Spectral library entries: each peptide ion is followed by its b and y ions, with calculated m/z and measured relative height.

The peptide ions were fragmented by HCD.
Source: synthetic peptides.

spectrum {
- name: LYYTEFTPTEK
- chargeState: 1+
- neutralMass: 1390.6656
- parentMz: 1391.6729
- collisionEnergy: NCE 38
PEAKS
147.113	195 y1
276.155	430 y2
277.155	876 b2
377.203	472 y3
440.218	150 b3
474.256	999 y4
541.266	77 b4
575.304	173 y5
722.372	26 y6
}

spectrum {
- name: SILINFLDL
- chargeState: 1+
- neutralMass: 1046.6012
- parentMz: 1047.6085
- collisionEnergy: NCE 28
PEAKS
201.123	460 b2
314.207	999 b3
360.213	85 y3
427.292	222 b4
507.281	46 y4
541.334	158 b5
621.324	52 y5
688.403	453 b6
801.487	55 b7
}

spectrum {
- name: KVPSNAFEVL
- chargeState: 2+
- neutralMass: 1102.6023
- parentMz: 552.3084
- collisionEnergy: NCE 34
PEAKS
132.102	899 y1
228.171	187 b2
231.170	506 y2
299.171	119 b6++
325.223	24 b3
360.213	12 y3
372.706	46 b7++
412.255	16 b4
437.227	62 b8++
486.761	31 b9++
507.281	10 y4
526.298	95 b5
597.336	509 b6
744.404	289 b7
873.446	999 b8
876.446	40 y8
972.515	262 b9
}